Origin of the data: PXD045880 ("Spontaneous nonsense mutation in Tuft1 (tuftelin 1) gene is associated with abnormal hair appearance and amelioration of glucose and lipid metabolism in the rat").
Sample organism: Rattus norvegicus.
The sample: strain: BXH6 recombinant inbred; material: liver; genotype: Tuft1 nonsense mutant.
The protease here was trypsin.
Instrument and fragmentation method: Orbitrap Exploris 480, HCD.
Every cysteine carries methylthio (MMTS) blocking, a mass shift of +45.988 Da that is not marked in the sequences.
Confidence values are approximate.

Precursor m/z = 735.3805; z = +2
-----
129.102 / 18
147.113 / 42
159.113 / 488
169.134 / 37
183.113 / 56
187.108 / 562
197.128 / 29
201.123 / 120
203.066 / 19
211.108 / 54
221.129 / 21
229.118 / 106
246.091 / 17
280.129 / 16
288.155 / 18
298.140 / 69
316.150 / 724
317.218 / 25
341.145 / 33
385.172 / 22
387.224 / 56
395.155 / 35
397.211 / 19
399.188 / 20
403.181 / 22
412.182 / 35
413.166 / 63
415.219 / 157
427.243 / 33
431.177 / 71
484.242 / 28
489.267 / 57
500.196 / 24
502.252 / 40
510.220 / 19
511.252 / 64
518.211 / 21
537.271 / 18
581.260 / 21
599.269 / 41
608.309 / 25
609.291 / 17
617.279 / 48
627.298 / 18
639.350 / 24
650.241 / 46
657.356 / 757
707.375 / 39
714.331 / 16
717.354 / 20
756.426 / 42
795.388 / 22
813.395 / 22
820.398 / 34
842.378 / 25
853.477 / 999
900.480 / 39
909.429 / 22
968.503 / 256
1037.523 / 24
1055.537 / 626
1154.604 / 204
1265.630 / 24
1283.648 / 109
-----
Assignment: SVEVSDPVPAGDAVK
Confidence: near certain
Other possibilities: none in contention
Chemical formula: C63H104N16O24 | Calculated mass: 1468.7409 Da | Bond coverage: 10 of 14 | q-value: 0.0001 | Protein match: Protein-glutamine gamma-glutamyltransferase 2 (Tgm2, Q9WVJ6) | Protein positions: 634-648 | Species: Rattus norvegicus | Precursor neutral mass: 1468.746 Da | Order taken from the database: S1-V2, P9-A10, G11-D12, A13-V14
Peak labels:
y1-H2O 129.102
y1 147.113
a2 159.113
int(PV-CO) 169.134
b2 187.108
int(PV) 197.128
int(VE-CO) 201.123
int(SD) 203.066
int(VE-H2O) 211.108
int(VE) 229.118
a3 288.155
b3-H2O 298.140
b3 316.150
y3 317.218
int(PAGD) 341.145
a4 387.224
b4-H2O 397.211
int(VSDP) 399.188
int(PAGDA) 412.182
b4 415.219
y9(2+) 427.243
int(EVSD) 431.177
b5-H2O 484.242
y5 489.267
b5 502.252
int(PAGDAV) 511.252
int(PVPAGD) 537.271
b6-H2O 599.269
b6 617.279
y7-H2O 639.350
y7 657.356
b7 714.331
y8 756.426
b8-H2O 795.388
b8 813.395
y9 853.477
y10 968.503
y11-H2O 1037.523
y11 1055.537
y12 1154.604
y13-H2O 1265.630
y13 1283.648